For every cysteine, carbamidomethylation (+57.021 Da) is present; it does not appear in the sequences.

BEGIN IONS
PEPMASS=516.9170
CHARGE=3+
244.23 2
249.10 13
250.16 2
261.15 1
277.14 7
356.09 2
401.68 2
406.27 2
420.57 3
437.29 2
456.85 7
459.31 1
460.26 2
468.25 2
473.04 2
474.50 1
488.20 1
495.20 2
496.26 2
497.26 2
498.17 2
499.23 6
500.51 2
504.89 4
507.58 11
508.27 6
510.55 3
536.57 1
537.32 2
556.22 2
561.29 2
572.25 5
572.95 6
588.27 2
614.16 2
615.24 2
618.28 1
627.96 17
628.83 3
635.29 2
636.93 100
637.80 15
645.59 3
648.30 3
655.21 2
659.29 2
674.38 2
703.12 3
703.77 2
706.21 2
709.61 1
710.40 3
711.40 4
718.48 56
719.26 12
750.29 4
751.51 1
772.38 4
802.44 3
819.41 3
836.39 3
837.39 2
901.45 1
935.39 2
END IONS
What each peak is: 636.93: y_12++; 718.48: y_13++; 627.96: y_12-H2O++; 249.10: a_2; 277.14: b_2; 572.25: y_11++; 648.30: y_6; 836.39: y_8; 244.23: y_2; 614.16: b_5; 561.29: y_5; 837.39: y_8 isotope
Candidates, best first: {"IYEAHVGMSSTEPK": 0.99}
Elemental formula: C67H105N17O23S
Calculated monoisotopic mass: 1547.7290 Da
Explained intensity: 57%
Backbone bonds with an ion: 8 of 13
Taxon: Ceratopteris richardii
Measured neutral mass: 1547.729 Da
Stretches of unproven order: A4-H5, G7-M8, S10-E12, P13-K14

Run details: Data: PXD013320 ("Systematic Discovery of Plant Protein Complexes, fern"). Source species: Ceratopteris richardii. Experimental condition: run type: fraction series; material: frond extract; extract: native extract, size exclusion chromatography. The peptides come from proteins digested with trypsin. Spectra were acquired on Orbitrap Fusion. Expect fragment mass errors of up to 0.5 m/z.